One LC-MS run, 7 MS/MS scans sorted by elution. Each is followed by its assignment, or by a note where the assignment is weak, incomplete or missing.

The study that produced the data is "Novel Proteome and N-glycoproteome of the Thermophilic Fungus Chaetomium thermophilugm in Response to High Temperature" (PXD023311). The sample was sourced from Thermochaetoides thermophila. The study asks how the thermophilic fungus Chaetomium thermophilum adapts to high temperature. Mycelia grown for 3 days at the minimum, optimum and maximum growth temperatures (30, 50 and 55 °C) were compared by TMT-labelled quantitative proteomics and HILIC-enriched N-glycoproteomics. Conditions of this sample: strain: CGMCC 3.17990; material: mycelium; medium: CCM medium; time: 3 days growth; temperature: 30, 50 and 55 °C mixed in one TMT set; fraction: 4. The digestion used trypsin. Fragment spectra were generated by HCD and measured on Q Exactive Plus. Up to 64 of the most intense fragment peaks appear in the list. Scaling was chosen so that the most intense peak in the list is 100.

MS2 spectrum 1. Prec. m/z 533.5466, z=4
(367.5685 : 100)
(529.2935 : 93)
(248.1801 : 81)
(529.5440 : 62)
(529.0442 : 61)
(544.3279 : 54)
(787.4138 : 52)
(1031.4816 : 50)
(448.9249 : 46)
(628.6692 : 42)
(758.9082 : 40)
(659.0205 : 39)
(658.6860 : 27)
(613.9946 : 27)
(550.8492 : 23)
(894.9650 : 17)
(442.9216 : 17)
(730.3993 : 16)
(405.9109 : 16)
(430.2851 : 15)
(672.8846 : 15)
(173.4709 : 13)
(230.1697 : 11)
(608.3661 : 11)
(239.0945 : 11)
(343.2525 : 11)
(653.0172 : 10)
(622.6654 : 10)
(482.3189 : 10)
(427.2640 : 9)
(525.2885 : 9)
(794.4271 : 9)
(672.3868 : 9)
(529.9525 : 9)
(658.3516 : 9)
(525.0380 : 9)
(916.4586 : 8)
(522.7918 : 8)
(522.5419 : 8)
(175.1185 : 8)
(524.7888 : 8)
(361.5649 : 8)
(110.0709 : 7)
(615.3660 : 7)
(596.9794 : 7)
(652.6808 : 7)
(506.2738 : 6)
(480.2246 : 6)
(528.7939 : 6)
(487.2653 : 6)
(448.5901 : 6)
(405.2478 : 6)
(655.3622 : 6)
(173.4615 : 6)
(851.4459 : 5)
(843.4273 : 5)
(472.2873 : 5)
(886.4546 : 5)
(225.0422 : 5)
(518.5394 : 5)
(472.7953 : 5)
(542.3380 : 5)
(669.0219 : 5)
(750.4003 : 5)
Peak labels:
ion	m/z
Imm-H	110.0709
y1	175.1185
cleaved tag	230.1697
b1	343.2525
b2	430.2851
y6-NH3^2	472.7953
b3	544.3279
b4	615.3660
b13^3	628.6692
b5-NH3	655.3622
b5	672.3868
b6	787.4138
b7	916.4586
b8	1031.4816
Best hit: [TMT6plex]-LSNAGDEDHTTK[TMT6plex]RAR at M+2
Confidence in the match: 90%
Explained intensity: 23%; Backbone bonds with an ion: 10 of 14

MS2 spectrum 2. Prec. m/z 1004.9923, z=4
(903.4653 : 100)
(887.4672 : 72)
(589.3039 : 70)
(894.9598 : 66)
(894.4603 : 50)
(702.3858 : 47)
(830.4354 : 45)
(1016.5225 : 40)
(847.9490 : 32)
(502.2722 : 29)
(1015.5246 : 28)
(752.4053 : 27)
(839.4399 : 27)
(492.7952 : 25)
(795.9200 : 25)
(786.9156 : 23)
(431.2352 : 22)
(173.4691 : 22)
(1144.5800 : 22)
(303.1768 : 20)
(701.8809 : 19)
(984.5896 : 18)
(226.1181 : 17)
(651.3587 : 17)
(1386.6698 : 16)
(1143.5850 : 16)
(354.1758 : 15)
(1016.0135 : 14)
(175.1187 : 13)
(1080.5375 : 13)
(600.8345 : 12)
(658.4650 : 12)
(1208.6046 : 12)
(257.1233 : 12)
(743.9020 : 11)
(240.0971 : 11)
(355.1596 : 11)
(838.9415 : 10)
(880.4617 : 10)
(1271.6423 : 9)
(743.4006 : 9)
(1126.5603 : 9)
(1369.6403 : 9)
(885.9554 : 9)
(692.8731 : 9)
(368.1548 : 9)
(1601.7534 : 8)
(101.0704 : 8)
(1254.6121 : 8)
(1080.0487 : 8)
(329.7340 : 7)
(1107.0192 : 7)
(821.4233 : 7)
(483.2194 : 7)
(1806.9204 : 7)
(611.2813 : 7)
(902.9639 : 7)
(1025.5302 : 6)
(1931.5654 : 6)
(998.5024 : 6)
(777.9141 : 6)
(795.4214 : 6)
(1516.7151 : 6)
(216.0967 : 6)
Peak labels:
ion	m/z
Imm-Q	101.0704
y1	175.1187
SQ internal	216.0967
QP internal	226.1181
QQ internal	257.1233
y2	303.1768
b2^2	329.7340
QPQ internal	354.1758
y3	431.2352
PQQQ[Deamidated] internal	483.2194
b5^2	492.7952
y4	502.2722
y5	589.3039
b7^2	600.8345
PQQQ[Deamidated]Q internal	611.2813
b8^2	651.3587
b2	658.4650
b9-H2O^2	692.8731
b9^2	701.8809
y6	702.3858
b10-H2O^2	743.4006
b10-H2O^2 isotope	743.9020
b10^2	752.4053
b11-H2O^2	786.9156
b11^2	795.9200
b12^2	839.4399
y8	887.4672
b13-H2O^2	894.4603
b13-NH3^2	894.9598
b13^2	903.4653
b5	984.5896
y9-NH3	998.5024
y9	1015.5246
b15^2	1016.0135
b16^2	1080.0487
y10-NH3	1126.5603
y10	1143.5850
b17^2	1144.5800
b18^2	1208.6046
y11-NH3	1254.6121
y11	1271.6423
y12-NH3	1369.6403
y12	1386.6698
y14	1601.7534
Best hit: [TMT6plex]-AK[TMT6plex]PNDSETTTSSQPQQQ[Deamidated]QSQDQQQGQLSAQQR
Confidence in the match: 30%
Also possible: [TMT6plex]-AK[TMT6plex]PNDSETTTSSQPQQ[Deamidated]QQSQDQQQGQLSAQQR [30%]; [TMT6plex]-AK[TMT6plex]PNDSETTTSSQPQ[Deamidated]QQQSQDQQQGQLSAQQR [20%]; [TMT6plex]-AK[TMT6plex]PNDSETTTSSQPQQQQ[Deamidated]SQDQQQGQLSAQQR [10%]

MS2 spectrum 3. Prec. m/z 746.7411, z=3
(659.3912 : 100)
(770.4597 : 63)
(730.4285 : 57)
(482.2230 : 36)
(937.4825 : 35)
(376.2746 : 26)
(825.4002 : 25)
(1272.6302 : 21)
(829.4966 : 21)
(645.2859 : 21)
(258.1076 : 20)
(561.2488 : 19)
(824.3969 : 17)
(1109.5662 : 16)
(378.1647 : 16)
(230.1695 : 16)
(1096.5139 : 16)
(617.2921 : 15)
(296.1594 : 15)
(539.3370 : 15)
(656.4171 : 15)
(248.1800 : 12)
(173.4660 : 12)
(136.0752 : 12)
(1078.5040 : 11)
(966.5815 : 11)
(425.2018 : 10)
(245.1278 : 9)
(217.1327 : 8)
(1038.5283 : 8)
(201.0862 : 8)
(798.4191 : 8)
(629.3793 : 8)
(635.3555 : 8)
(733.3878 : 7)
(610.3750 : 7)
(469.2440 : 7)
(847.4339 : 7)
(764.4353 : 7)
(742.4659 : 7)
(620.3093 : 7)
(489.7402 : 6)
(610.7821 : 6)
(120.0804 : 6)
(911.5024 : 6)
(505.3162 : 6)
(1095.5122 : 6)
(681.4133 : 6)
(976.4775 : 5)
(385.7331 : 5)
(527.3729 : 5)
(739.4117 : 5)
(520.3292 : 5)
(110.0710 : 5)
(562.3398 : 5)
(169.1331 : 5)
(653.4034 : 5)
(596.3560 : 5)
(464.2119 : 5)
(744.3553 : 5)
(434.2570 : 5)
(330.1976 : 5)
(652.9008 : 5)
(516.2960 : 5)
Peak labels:
ion	m/z
Imm-H	110.0710
Imm-Y	136.0752
cleaved tag	230.1695
y8^2	469.2440
b3	527.3729
b4	656.4171
a5	742.4659
b5	770.4597
y8	937.4825
b7	966.5815
y9	1038.5283
y10	1109.5662
y11	1272.6302
Best hit: [TMT6plex]-LALENPVYATPTGH[Carbamidomethyl]ELAR
Confidence in the match: 30%
Also possible: [TMT6plex]-LALENPVYATPTGHE[Carbamidomethyl]LAR [5%]

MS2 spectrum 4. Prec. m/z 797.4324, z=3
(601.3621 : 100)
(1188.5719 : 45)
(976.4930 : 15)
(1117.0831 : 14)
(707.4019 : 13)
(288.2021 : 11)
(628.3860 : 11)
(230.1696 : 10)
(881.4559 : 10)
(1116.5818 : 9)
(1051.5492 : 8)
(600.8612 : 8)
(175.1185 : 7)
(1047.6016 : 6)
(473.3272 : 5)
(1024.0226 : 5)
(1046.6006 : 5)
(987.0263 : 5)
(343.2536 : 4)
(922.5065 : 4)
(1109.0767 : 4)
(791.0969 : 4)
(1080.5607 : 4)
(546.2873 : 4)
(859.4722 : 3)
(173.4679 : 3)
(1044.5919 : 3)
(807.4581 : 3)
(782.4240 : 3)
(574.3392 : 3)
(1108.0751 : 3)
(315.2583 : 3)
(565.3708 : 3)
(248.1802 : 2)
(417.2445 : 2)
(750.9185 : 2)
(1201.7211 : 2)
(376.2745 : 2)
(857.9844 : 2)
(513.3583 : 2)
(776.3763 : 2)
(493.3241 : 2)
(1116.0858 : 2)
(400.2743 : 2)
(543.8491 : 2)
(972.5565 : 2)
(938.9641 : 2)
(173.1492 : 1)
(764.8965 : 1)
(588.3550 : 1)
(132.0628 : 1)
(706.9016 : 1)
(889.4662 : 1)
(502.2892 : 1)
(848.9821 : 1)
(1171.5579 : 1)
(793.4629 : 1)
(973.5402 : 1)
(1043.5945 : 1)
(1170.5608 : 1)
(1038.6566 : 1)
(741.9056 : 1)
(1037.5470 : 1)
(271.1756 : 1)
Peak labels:
ion	m/z
y1	175.1185
cleaved tag	230.1696
y2-NH3	271.1756
y2	288.2021
a1	315.2583
b1	343.2536
b2	400.2743
y3	417.2445
b5^2	493.3241
b3	513.3583
b6^2	543.8491
y4	546.2873
DK[TMT6plex]T internal	574.3392
b7^2	601.3621
b4	628.3860
b9^2	707.4019
b10-H2O^2	741.9056
b10^2	750.9185
y6	776.3763
precursor-H2O^3	791.0969
b11^2	807.4581
b12-H2O^2	848.9821
b12^2	857.9844
y13^2	881.4559
y7	889.4662
b13^2	922.5065
y14^2	938.9641
y8	976.4930
b14^2	987.0263
y16^2	1024.0226
b15^2	1051.5492
y10-H2O	1170.5608
y10-H2O isotope	1171.5579
y10	1188.5719
b7	1201.7211
Best hit: [TMT6plex]-LGIDK[TMT6plex]TDPDSLTEEEIR at M+1
Confidence in the match: 99%
Explained intensity: 75%; Backbone bonds with an ion: 15 of 16

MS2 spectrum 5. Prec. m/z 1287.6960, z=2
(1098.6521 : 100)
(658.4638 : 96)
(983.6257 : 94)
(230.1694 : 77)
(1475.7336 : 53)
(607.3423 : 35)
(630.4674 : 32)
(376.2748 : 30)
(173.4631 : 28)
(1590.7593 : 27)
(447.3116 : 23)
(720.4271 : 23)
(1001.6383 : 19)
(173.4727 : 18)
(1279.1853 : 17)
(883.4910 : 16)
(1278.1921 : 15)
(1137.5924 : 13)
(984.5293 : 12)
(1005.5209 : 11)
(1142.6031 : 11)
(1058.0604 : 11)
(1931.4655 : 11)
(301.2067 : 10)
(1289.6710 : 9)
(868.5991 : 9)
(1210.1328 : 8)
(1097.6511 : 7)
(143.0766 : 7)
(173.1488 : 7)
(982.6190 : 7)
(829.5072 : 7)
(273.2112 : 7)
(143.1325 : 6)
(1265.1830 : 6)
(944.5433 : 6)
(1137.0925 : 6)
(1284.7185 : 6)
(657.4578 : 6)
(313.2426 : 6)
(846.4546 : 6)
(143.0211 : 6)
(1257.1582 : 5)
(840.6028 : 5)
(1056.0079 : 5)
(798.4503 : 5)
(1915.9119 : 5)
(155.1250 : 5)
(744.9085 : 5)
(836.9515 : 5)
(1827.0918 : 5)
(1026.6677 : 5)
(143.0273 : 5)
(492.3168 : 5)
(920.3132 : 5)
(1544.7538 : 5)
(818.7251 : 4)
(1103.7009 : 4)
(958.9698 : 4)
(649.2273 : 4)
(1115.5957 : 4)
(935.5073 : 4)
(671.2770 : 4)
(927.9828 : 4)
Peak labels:
ion	m/z
cleaved tag	230.1694
a1	273.2112
b1	301.2067
y1	376.2748
y2	447.3116
y3	607.3423
a2	630.4674
b2	658.4638
y4	720.4271
b10^2	744.9085
b12-H2O^2	836.9515
a4	840.6028
b4	868.5991
y5	883.4910
b5	983.6257
y6	984.5293
b6	1098.6521
y16^2	1137.0925
y16^2 isotope	1137.5924
y8	1142.6031
precursor-H2O^2	1278.1921
b8	1284.7185
y9	1289.6710
y11	1475.7336
y12	1590.7593
y15	1915.9119
Best hit: [TMT6plex]-AK[TMT6plex]PLDN[Deamidated]GEFGTTYLC[Carbamidomethyl]AK[TMT6plex] at M+1
Confidence in the match: 90%
Explained intensity: 72%; Backbone bonds with an ion: 14 of 16

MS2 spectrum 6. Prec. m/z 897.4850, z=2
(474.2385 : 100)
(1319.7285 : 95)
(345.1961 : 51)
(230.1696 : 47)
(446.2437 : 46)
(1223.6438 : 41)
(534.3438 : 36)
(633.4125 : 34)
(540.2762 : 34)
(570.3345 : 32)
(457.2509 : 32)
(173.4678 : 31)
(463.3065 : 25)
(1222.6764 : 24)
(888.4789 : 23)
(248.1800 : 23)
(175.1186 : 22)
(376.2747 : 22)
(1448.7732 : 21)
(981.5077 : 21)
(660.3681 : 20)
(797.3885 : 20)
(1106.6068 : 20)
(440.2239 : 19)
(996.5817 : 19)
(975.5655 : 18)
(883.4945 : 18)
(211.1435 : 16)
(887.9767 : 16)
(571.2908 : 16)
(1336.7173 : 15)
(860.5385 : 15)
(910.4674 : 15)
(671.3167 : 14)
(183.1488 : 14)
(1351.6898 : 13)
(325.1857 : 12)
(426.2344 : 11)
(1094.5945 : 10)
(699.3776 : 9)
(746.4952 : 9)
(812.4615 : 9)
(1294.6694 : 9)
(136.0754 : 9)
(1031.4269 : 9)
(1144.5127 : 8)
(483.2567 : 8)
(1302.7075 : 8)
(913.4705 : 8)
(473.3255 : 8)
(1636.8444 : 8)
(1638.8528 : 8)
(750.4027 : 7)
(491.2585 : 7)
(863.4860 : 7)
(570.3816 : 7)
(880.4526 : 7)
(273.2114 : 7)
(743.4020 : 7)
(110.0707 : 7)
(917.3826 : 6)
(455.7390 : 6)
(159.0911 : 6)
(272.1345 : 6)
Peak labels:
ion	m/z
y1	175.1186
IP-CO internal	183.1488
IP internal	211.1435
cleaved tag	230.1696
y2-NH3	272.1345
b1	345.1961
y4-NH3	440.2239
a2	446.2437
y4	457.2509
b2	474.2385
y5	570.3345
b3	571.2908
y12^2	660.3681
y6	699.3776
b5	797.3885
y7	812.4615
y8	883.4945
precursor-H2O^2	887.9767
precursor-NH3^2	888.4789
b6	910.4674
b7	981.5077
y9	996.5817
b8	1094.5945
y11	1222.6764
b9	1223.6438
y12-NH3	1302.7075
y12	1319.7285
b10	1336.7173
y13	1448.7732
Best hit: [TMT6plex]-DEPPELAIEIPANR at M+1
Confidence in the match: 99%
Explained intensity: 63%; Backbone bonds with an ion: 10 of 13

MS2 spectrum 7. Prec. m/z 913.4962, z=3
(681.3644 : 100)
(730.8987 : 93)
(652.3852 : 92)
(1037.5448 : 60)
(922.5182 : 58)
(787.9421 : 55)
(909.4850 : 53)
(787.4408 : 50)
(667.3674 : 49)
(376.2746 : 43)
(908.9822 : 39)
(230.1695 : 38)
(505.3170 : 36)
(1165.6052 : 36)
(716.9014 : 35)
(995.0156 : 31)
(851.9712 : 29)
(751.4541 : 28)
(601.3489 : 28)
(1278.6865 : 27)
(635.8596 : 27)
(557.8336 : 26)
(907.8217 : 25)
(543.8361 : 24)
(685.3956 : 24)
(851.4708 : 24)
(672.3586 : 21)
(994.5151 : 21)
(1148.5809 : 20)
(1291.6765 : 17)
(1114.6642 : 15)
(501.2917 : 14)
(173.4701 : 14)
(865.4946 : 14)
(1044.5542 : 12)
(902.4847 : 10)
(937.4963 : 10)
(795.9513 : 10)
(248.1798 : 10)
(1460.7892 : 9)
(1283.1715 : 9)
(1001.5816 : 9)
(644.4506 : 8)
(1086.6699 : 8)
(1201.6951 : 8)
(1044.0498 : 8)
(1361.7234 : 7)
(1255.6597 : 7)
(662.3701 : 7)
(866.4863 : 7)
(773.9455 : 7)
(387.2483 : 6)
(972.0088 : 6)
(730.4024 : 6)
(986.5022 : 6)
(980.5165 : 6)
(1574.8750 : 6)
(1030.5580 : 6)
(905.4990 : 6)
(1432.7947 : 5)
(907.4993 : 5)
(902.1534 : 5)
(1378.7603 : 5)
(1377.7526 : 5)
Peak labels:
ion	m/z
cleaved tag	230.1695
y1	376.2746
b2^2	387.2483
b6^2	501.2917
y2	505.3170
b7^2	557.8336
b8^2	601.3489
y3	652.3852
b9-H2O^2	672.3586
b9^2	681.3644
b10^2	730.8987
y4	751.4541
b11^2	787.4408
b11^2 isotope	787.9421
b12^2	851.4708
b12^2 isotope	851.9712
y5	865.4946
y6-NH3	905.4990
precursor-H2O^3	907.4993
precursor-NH3^3	907.8217
b13^2	908.9822
b13^2 isotope	909.4850
y6	922.5182
b14^2	937.4963
b15^2	994.5151
b15^2 isotope	995.0156
b6	1001.5816
y7	1037.5448
b16^2	1044.0498
b16^2 isotope	1044.5542
a7	1086.6699
b7	1114.6642
y8-NH3	1148.5809
y8	1165.6052
b8	1201.6951
y9	1278.6865
b9	1361.7234
y10	1377.7526
y10 isotope	1378.7603
a10	1432.7947
b10	1460.7892
Best hit: [TMT6plex]-K[TMT6plex]E[Carbamidomethyl]GGGGISC[Carbamidomethyl]VLQDGNVFEK[TMT6plex]
Confidence in the match: 70%